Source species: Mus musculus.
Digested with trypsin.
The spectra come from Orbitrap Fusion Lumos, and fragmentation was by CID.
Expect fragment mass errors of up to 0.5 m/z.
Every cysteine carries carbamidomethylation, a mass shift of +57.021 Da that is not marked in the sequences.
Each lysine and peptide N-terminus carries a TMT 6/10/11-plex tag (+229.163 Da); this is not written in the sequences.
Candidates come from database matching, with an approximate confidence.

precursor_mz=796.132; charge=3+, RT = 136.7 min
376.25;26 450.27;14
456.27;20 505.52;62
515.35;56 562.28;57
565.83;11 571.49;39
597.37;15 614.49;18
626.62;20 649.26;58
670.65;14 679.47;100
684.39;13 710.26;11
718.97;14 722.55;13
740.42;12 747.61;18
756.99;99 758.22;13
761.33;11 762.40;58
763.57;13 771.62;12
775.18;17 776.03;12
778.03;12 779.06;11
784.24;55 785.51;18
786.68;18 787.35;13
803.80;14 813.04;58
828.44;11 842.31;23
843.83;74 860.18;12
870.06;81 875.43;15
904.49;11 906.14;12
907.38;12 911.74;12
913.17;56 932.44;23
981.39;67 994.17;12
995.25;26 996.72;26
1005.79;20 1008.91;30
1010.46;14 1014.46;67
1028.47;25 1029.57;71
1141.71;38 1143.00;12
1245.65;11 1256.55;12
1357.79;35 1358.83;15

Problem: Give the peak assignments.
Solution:
* 376.25 = y1
* 505.52 = y2
* 562.28 = y3
* 565.83 = y9²⁺
* 571.49 = b9²⁺
* 649.26 = y4
* 679.47 = b11²⁺
* 718.97 = b12-H2O²⁺
* 747.61 = b13-H2O²⁺
* 762.40 = y5
* 763.57 = y5+i
* 813.04 = b14²⁺
* 842.31 = b6
* 875.43 = y6
* 913.17 = b16²⁺
* 932.44 = y7
* 994.17 = y17²⁺
* 1028.47 = b8
* 1029.57 = y8
* 1141.71 = b9
* 1245.65 = y10
* 1256.55 = b10
* 1357.79 = b11

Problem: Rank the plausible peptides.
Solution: AVLESISVIDTPGILSGEK 99%

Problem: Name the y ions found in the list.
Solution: y1, y2, y3, y4, y5, y6, y7, y8, y9, y10 and y17.

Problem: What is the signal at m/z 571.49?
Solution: Identity of m/z 571.49: b9²⁺ - the first 9 residues (AVLESISVI), charge 2+.

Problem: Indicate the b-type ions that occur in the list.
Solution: b6, b8, b9, b10, b11, b14 and b16.

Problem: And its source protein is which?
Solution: EH domain-containing protein 3 (Ehd3, Q9QXY6), residues 144 to 162.